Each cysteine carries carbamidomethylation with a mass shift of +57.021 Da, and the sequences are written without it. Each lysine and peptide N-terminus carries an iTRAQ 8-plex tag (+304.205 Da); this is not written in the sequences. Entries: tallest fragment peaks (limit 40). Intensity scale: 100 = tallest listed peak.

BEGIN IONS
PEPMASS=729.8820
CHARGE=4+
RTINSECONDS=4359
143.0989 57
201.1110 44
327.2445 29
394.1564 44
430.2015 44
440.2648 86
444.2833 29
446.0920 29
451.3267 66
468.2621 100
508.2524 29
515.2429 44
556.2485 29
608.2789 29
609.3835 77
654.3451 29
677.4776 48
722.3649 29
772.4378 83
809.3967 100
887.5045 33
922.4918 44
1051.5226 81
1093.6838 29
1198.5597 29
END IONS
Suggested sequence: YPEDLEFVYETVQNIYSAK, 0.90
PTMs: only the fixed ones
Precursor error: -2.2 ppm
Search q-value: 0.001
Taxon: Rattus norvegicus
Order not fixed by the main ion series: Y1-D4, F7-I15, S17-A18
Peak annotations: 451.3267 = y1 | 609.3835 = y3 | 772.4378 = y4 | 809.3967 = b4 | 922.4918 = b5 | 1051.5226 = b6

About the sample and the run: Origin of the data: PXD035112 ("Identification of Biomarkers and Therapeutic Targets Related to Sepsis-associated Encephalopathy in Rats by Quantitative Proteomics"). The biological source of the sample is Rattus norvegicus. Sample details: strain: Sprague-Dawley; material: whole brain tissue; time: 24 h after surgery; mixed groups: cecal ligation and puncture sepsis and sham surgery. Digestion enzyme: trypsin. MS used: TripleTOF 5600.